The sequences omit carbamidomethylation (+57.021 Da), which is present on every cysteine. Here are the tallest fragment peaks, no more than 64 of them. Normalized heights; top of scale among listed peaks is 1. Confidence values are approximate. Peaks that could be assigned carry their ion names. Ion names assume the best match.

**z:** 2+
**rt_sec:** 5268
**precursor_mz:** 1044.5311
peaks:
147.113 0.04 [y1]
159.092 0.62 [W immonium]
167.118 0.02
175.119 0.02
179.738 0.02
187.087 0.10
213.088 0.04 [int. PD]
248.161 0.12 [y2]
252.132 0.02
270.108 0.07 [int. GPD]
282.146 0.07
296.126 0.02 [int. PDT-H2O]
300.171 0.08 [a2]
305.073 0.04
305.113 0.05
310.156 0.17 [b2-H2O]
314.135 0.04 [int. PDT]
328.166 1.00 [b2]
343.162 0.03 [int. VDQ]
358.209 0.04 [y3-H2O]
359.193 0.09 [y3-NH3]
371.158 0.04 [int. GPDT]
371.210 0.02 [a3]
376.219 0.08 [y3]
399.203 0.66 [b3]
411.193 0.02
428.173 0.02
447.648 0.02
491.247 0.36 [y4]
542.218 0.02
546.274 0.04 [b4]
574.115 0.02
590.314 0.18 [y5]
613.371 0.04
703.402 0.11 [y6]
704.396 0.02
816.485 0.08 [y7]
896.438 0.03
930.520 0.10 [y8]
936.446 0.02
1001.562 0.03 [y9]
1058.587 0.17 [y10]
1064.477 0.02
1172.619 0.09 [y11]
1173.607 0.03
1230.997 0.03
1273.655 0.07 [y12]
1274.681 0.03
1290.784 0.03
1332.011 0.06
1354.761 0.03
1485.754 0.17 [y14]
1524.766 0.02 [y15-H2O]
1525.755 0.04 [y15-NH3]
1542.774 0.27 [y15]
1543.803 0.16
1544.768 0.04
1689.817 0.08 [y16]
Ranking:
  (+27.99)-IWAFGPDTNGANLLVDQTK (85%)
Monoisotopic mass: 2087.0324 Da
Mass error: +7.3 ppm
Bonds covered: 16 of 18
Species: Sordaria macrospora
Precursor neutral mass: 2087.048 Da

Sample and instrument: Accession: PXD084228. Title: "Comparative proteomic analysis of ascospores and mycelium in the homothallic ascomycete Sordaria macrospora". Biological source: Sordaria macrospora. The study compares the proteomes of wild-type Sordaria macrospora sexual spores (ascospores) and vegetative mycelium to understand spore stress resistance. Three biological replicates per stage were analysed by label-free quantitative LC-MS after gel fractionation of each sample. Sample details: genotype: wild type; medium: SWG medium. Proteins were cut into peptides with trypsin. Mass spectrometer: Q Exactive HF. Fragmentation method: HCD.